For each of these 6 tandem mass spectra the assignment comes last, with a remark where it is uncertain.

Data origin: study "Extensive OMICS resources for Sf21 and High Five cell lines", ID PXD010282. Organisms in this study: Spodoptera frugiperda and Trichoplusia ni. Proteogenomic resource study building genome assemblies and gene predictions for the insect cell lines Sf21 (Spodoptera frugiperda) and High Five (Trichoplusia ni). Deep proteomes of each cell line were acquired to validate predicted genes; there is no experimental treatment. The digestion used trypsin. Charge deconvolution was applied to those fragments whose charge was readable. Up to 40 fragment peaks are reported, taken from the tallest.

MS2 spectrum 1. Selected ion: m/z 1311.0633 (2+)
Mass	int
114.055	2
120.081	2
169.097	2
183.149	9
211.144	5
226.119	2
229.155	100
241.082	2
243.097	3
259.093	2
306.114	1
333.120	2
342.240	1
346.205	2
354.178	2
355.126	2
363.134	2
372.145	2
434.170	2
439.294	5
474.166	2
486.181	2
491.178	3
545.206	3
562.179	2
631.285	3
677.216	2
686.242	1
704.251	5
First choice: none found

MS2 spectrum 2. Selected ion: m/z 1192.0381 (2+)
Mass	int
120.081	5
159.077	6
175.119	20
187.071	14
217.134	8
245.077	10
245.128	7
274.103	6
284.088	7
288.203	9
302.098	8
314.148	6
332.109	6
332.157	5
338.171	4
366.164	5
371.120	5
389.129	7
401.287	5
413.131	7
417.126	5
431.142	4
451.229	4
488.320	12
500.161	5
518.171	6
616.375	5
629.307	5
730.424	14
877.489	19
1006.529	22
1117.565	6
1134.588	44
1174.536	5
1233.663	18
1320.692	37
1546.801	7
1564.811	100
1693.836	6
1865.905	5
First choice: DASDENGEPFSVQEFNQSLLR selected as M+1
Estimated probability: 0.90
Fragment ions:
120.081: F immonium
159.077: a2
175.119: y1
187.071: b2
217.134: PF-CO internal
245.077: DE internal
245.128: PF internal
274.103: b3
288.203: y2
332.109: SDE internal
371.120: b4-H2O
389.129: b4
401.287: y3
488.320: y4
500.161: b5-H2O
518.171: b5
616.375: y5
730.424: y6
877.489: y7
1006.529: y8
1117.565: y9-NH3
1134.588: y9
1233.663: y10
1320.692: y11
1546.801: y13-H2O
1564.811: y13
1693.836: y14

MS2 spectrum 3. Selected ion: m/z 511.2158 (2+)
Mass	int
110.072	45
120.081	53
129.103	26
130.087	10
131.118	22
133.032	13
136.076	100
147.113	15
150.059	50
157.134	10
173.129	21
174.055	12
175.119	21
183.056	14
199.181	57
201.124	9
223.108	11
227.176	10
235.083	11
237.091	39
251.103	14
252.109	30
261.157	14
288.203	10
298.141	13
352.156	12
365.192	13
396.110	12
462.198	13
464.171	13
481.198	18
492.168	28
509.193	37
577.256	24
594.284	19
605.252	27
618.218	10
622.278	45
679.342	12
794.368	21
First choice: not identified

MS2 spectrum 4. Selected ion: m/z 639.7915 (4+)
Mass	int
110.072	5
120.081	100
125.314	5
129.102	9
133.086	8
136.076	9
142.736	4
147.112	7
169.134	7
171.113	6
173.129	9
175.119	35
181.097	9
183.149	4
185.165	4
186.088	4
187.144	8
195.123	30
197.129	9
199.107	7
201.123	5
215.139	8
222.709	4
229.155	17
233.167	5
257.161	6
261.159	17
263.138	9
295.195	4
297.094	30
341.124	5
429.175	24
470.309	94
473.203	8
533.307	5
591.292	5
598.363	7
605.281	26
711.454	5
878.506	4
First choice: none found

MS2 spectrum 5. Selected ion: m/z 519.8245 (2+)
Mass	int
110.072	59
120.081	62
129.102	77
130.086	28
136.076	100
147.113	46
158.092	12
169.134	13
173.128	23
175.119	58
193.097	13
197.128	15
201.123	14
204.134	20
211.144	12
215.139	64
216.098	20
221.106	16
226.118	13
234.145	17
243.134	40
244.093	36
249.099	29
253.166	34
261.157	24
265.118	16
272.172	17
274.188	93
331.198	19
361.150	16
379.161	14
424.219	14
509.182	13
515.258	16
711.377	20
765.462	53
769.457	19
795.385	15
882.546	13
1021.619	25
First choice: no confident match

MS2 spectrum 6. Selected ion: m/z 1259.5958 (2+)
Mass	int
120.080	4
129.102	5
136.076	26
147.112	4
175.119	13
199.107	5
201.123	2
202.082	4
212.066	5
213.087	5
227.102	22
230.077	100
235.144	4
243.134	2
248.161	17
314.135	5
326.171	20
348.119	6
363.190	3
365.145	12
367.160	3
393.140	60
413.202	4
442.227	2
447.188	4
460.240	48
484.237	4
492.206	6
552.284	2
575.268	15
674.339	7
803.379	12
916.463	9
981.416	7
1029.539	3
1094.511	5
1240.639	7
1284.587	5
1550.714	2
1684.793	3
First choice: no peptide assigned